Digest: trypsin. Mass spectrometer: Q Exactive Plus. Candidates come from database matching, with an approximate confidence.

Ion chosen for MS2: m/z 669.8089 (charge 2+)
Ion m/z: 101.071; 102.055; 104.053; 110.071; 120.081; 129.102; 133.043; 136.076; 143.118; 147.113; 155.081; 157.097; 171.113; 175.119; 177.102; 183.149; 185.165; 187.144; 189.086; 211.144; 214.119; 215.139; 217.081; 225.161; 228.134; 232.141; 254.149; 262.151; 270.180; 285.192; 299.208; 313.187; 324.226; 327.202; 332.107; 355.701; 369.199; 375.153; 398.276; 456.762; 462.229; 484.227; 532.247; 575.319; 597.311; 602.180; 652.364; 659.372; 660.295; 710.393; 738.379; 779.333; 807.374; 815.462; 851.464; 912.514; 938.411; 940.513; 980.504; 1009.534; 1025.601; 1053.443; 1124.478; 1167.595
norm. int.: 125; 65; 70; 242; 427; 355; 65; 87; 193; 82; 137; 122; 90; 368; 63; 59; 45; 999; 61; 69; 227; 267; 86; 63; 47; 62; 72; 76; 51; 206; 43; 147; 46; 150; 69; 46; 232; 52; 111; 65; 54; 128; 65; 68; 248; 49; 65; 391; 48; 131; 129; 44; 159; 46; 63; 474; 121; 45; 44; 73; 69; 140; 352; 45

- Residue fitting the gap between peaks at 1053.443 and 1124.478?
  Spacing 71.035 -> alanine (A), residue mass 71.037.

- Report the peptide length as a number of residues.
  The peptide is 11 residues long.

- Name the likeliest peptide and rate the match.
  TIADMFQNQDR
Conf.: secure

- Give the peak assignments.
    175.119 y1 +R
  660.295 y5
  938.411 y7 +MF
  1053.443 y8 +D
  1124.478 y9 +A
  215.139 b2 +TI
  532.247 b5 +ADM
  807.374 b7 +FQ
  187.144 a2
  101.071 immonium Q
  104.053 immonium M
  120.081 immonium F

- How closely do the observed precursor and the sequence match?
  Error in ppm: -0.1 (calculated m/z 669.8090).